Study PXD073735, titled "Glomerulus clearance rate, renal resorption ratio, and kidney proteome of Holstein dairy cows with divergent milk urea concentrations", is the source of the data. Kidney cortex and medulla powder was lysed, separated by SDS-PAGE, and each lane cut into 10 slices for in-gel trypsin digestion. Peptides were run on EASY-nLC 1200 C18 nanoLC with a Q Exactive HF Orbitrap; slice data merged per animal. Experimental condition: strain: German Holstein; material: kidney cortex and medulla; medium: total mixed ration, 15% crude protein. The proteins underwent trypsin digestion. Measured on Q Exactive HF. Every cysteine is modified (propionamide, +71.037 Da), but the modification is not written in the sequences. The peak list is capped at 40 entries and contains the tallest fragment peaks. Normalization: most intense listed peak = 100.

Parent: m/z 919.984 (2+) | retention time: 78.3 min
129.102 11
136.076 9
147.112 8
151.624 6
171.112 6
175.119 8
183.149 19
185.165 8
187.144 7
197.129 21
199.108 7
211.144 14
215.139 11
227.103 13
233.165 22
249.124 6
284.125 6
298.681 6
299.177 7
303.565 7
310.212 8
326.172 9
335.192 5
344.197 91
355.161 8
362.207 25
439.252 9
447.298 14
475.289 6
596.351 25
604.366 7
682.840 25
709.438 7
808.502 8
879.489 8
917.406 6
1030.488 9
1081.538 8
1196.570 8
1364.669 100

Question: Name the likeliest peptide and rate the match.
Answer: {"ITFIPADSDFQGVLSTK": "confident, 99%"}

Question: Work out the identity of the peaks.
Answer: 147.112 y_1, 335.192 y_3, 604.366 y_6, 879.489 y_8, 1081.538 y_10, 1196.570 y_11, 1364.669 y_13, 682.840 y_13++, 215.139 b_2, 362.207 b_3, 475.289 b_4, 129.102 y_1-H2O, 197.129 b_2-H2O, 344.197 b_3-H2O, 187.144 a_2, 447.298 a_4, 183.149 int(IP-CO), 211.144 int(IP), 249.124 int(TF), 284.125 int(PAD)

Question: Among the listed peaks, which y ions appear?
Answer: y1, y3, y6, y8, y10, y11 and y13.

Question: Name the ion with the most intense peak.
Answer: The ion y_13 accounts for m/z 1364.669: the last 13 residues (PADSDFQGVLSTK), charge 1+.

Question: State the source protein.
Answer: Barttin CLCNK type accessory subunit beta (BSND, A0ABI0P5Y7), residues 60 to 76.